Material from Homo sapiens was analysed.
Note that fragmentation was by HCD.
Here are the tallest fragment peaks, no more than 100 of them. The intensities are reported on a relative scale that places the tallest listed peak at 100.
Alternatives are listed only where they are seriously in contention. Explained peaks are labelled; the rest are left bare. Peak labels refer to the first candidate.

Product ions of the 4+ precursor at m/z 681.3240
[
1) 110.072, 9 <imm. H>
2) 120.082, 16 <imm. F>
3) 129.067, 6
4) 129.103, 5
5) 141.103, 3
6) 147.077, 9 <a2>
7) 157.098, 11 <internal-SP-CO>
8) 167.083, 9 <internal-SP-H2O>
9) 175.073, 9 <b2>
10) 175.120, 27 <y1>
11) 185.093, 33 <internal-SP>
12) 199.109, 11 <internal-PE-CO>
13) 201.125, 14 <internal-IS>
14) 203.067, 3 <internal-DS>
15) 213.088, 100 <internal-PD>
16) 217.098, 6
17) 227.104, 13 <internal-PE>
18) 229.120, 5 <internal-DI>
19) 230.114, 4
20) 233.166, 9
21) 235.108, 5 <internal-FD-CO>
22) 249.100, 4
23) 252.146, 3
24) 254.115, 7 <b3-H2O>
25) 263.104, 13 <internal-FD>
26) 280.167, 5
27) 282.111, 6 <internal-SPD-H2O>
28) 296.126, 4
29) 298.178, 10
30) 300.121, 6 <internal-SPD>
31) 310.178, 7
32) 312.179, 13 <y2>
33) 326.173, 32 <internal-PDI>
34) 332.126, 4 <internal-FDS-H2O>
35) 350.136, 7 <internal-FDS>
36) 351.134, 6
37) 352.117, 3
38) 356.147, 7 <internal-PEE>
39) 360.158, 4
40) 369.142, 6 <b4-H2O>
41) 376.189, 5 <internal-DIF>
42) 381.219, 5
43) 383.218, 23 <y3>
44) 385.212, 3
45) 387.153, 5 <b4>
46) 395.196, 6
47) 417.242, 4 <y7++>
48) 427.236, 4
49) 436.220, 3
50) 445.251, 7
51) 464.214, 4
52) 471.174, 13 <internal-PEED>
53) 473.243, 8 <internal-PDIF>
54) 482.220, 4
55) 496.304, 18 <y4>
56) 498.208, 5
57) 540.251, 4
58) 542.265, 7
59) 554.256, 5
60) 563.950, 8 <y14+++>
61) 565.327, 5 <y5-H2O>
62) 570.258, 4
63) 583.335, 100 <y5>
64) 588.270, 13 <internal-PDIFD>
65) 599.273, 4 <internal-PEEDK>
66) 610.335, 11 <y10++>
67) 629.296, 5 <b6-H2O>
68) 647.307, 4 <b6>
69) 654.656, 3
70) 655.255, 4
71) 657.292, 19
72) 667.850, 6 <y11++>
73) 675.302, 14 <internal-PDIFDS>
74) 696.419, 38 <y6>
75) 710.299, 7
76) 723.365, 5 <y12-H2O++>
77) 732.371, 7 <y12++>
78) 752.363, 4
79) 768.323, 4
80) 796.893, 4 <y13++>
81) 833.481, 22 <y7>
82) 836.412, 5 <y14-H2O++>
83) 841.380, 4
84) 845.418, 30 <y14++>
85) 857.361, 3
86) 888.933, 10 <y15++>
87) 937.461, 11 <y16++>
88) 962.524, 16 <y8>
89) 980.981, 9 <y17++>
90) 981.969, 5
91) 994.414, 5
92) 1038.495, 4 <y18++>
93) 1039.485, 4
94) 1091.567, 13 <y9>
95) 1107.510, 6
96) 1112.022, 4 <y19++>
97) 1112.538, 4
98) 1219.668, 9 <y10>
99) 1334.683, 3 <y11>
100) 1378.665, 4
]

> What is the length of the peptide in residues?
Residue count: 24.

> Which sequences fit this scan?
* SSPDIFDSPSPEEDKEEHISLAHR, 0.99